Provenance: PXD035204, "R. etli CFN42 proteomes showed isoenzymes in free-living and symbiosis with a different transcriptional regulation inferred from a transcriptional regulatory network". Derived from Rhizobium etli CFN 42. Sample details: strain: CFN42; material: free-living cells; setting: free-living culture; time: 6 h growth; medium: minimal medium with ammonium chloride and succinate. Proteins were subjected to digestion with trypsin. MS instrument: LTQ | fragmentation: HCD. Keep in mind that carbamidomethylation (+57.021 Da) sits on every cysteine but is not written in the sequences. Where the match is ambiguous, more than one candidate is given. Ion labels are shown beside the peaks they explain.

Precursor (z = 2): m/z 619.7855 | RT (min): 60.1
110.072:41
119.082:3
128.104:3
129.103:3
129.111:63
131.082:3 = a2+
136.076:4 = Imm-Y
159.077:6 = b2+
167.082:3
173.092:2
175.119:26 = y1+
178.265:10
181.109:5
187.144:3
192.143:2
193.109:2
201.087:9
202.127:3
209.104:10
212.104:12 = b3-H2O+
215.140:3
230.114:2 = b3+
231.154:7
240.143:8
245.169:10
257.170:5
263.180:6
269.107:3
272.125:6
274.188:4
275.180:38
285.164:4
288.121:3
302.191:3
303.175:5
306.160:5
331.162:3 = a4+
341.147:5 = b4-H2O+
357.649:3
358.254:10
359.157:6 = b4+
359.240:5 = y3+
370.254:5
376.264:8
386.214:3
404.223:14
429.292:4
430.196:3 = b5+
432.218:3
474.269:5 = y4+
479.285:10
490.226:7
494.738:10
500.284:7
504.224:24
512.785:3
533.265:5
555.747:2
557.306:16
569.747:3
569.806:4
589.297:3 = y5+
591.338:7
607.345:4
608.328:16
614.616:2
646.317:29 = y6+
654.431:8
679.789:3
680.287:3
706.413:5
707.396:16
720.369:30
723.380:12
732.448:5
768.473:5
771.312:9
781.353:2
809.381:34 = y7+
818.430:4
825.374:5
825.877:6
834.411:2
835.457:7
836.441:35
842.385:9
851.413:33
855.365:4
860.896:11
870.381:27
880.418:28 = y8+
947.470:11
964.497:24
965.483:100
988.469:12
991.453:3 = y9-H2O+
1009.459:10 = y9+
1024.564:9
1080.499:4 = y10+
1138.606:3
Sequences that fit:
1) ASAEAYGDDALR, 0.99
Mods: none | Monoisotopic mass: 1237.5575 Da | Matched intensity: 18% | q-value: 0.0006 | From protein: Hypothetical conserved protein (RHE_CH00348, Q2KDB6) | Species: Rhizobium etli | Precursor neutral mass: 1237.556 Da